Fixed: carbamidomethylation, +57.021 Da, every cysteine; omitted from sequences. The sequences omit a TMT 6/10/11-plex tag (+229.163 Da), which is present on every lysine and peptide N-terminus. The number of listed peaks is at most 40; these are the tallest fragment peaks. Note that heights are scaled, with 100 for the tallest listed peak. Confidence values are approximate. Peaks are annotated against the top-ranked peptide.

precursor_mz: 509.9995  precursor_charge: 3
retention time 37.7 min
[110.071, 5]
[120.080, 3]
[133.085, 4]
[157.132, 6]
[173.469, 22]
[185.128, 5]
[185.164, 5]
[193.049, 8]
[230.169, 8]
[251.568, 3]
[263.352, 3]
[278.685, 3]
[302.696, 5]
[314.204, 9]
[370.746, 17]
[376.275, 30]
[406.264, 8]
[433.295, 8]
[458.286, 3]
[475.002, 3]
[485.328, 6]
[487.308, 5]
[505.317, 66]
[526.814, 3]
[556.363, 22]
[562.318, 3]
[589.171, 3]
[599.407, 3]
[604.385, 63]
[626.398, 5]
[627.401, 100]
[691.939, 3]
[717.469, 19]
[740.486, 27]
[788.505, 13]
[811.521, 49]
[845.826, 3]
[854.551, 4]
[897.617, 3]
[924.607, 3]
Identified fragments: b5 = 627.401, y2 = 505.317, y3 = 604.385, b7 = 811.521, y1 = 376.275, b6 = 740.486, b4 = 556.363, y4 = 717.469, y5 = 788.505, cleaved tag = 230.169, b3 = 485.328, internal AL-CO = 157.132, y2-H2O = 487.308, internal AL = 185.128, y3 2+ = 302.696, b8 = 924.607, a5 = 599.407
Peptide candidates:
- AALAAIAIVEK - 0.99
Mods: only the fixed ones
Elemental formula: C65[13C]8H128N14[15N]2O18
Calculated mass: 1526.9802 Da
Precursor error: -2.3 ppm
Matched intensity: 77%
Bond coverage: 8 of 10
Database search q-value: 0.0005
Source protein: Elongation factor 1-gamma-like protein (CTHT_0067860, G0SGX0)
Position in protein: 132-142
Taxon: Chaetomium thermophilum

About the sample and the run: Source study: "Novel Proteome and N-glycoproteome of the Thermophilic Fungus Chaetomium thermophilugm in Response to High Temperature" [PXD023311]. The analysed material came from Thermochaetoides thermophila. Experimental condition: strain: CGMCC 3.17990; material: mycelium; medium: CCM medium; time: 3 days growth; temperature: 30, 50 and 55 °C mixed in one TMT set; fraction: 2. The digestion used trypsin. Note that the data were acquired on Q Exactive Plus with HCD fragmentation.